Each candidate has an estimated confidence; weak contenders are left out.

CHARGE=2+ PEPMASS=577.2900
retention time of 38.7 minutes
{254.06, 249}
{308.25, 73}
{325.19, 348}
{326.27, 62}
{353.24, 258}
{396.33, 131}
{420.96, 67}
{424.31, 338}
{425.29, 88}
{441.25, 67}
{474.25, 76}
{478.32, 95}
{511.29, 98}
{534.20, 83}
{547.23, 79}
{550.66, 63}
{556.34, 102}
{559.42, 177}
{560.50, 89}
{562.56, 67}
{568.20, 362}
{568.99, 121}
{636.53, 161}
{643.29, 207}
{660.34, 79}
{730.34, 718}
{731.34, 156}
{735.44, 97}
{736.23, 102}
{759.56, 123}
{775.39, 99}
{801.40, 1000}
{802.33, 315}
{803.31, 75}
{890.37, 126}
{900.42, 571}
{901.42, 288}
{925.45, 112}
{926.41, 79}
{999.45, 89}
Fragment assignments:
ion	m/z
b3	254.06
a4	325.19
b4	353.24
a5	396.33
b5	424.31
b5 iso1	425.29
y3	441.25
b6	511.29
y4	556.34
precursor-H2O²⁺	568.20
y5	643.29
y6	730.34
y6 iso1	731.34
y7	801.40
y7 iso1	802.33
y8	900.42
y8 iso1	901.42
y9	999.45
Sequence: GPVVASSDYMK (very strong)
Modifications: none | Molecular formula: C50H80N12O17S | Theoretical neutral mass: 1152.5485 Da | Precursor mass error: +14.7 ppm | Explained intensity: 72% | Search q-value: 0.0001

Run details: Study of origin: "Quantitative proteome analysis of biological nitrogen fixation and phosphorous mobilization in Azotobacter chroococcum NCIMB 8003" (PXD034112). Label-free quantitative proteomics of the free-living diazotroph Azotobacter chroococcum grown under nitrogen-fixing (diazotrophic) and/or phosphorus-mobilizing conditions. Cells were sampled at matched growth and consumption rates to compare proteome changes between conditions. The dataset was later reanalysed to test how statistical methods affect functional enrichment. Sample conditions: organism: Azotobacter chroococcum; strain: NCIMB 8003; material: cells. Protease for the digest: trypsin. Instrument = Orbitrap Fusion; fragmentation = CID. Fragments were measured at unit resolution, so match them within 0.5 m/z.